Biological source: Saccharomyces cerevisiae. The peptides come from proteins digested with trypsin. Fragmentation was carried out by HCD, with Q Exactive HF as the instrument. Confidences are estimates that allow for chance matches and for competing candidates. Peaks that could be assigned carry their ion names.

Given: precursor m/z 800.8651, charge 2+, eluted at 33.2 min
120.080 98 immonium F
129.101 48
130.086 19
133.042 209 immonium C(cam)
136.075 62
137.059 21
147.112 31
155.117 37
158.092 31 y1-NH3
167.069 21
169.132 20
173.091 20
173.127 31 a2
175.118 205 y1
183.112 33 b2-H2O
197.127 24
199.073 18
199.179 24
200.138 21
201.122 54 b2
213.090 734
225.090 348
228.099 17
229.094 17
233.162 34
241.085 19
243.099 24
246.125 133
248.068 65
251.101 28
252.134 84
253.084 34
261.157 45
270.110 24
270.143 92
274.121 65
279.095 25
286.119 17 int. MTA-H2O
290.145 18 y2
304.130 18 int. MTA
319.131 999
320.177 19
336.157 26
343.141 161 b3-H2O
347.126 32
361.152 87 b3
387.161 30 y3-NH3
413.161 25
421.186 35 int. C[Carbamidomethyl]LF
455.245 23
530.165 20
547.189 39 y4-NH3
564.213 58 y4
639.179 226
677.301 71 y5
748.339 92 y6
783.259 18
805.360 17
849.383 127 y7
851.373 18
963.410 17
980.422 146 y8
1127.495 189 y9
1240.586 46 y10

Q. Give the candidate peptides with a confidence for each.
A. LSC[Carbamidomethyl]LFMTALC[Carbamidomethyl]NDR 99%

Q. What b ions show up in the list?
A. b2 and b3.

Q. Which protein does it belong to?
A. Aspartokinase (HOM3, P10869), residues 149 to 161.

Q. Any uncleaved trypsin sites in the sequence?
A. None present.

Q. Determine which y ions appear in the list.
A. y1, y2, y4, y5, y6, y7, y8, y9 and y10.